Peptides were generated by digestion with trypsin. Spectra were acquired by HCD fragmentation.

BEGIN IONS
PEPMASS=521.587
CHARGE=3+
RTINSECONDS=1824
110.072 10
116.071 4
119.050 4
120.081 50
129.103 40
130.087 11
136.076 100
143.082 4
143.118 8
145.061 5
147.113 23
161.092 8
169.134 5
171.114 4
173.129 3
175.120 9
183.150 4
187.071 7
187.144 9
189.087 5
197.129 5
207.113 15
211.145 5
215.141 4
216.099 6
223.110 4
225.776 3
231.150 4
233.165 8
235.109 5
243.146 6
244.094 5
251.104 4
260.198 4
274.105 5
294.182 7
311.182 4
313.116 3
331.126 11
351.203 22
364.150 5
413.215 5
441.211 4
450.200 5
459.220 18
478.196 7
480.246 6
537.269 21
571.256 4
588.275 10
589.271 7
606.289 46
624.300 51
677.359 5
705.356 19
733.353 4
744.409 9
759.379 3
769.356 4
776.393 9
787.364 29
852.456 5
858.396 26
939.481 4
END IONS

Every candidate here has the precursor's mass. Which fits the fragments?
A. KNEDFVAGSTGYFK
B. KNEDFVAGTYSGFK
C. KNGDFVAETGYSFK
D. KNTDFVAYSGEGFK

D; KNTDFVAYSGEGFK. How many b and y ions does each candidate match? 5 for A, 6 for B, 3 for C and 13 for D.

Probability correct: 0.99
Peak annotations: 147.113 (y1) | 294.182 (y2) | 351.203 (y3) | 480.246 (y4) | 537.269 (y5) | 624.300 (y6) | 787.364 (y7) | 858.396 (y8) | 243.146 (b2) | 459.220 (b4) | 606.289 (b5) | 705.356 (b6) | 776.393 (b7) | 129.103 (y1-H2O) | 130.087 (y1-NH3) | 769.356 (y7-H2O) | 441.211 (b4-H2O) | 588.275 (b5-H2O) | 677.359 (a6) | 143.118 (VA-CO internal) | 145.061 (SG internal) | 171.114 (VA internal) | 187.071 (GE internal) | 207.113 (AY-CO internal) | 216.099 (NT internal) | 223.110 (YS-CO internal) | 235.109 (AY internal) | 244.094 (GEG internal) | 251.104 (YS internal) | 274.105 (SGE internal) | 313.116 (NTD-H2O internal) | 331.126 (NTD internal) | 364.150 (TDF internal) | 478.196 (NTDF internal) | 120.081 (imm(F)) | 136.076 (imm(Y))